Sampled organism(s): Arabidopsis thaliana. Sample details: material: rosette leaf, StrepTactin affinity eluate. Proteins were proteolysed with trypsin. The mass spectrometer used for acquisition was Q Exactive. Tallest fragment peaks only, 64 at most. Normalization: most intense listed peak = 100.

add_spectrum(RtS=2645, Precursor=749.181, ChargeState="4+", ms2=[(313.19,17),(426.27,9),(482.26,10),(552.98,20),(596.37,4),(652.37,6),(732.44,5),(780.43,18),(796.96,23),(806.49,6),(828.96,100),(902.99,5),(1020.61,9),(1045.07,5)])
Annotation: 806.49: y7; 780.43: y14 2+; 828.96: y15 2+; 552.98: y15 3+; 1045.07: y19 2+; 313.19: b3; 426.27: b4; 596.37: b6; 1020.61: b10; 796.96: y15-CH4SO 2+
Sequences that fit:
1. IAQIIGPVLDVAFPPGKM(ox)PNIYNALVVK, strong, 90%
Modifications: oxidation on M18
Elemental formula: C141H229N33O36S
Matched intensity: 89%
Cleavages seen: 8 of 27
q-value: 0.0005